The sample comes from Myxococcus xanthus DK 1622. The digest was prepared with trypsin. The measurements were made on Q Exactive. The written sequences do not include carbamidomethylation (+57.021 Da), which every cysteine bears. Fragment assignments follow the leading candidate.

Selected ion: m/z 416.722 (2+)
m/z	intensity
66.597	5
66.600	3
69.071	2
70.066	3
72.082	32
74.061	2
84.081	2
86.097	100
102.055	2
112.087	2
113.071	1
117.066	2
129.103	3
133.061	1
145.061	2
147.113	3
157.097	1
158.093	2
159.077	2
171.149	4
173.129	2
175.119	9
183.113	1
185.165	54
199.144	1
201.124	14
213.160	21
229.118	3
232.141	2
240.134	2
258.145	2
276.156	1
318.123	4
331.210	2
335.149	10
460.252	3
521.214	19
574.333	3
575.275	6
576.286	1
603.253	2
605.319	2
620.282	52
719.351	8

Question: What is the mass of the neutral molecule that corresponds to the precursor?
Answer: The expression (m/z − 1.00728) × 2 evaluates to 831.429 Da.

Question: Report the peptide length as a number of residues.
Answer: 7 residues.

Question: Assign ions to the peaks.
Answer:
imm(V): 72.082
imm(L/I): 86.097
imm(E): 102.055
imm(R-NH3): 112.087
internal-VG-CO: 129.103
internal-VG: 157.097
y1-NH3: 158.093
internal-VV-CO: 171.149
y1: 175.119
a2: 185.165
internal-VV: 199.144
b2: 213.160
y2-NH3: 318.123
y2: 335.149
y4: 521.214
y5-NH3: 603.253
y5: 620.282
y6: 719.351

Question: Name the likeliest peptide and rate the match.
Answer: IVVGECR
Estimated confidence: confident

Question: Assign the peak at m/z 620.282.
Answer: The signal at m/z 620.282 is annotated y5: the last 5 residues (VGECR), charge 1+.

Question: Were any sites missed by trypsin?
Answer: Zero missed sites.